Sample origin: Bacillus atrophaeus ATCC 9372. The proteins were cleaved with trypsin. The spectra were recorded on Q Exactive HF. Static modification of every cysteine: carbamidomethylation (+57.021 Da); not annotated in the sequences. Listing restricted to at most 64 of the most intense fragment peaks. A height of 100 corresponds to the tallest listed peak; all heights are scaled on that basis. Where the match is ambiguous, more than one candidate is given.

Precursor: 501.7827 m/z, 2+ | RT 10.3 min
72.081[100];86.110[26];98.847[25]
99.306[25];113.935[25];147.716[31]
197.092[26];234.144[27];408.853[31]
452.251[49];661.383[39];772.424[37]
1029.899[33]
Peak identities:
72.08: Imm-V
452.25: y8++
661.38: y6
772.42: y7-NH3
234.14: y2
197.09: b2-NH3
Rank 1: VNQGKLESK (very likely)
Modifications: none
Formula: C42H75N13O15
Theoretical neutral mass: 1001.5506 Da
Mass error: +0.3 ppm
Intensity explained: 59%
Bond coverage: 3 of 8
Residues whose order the peaks leave open: N2-Q3, G4-E7, S8-K9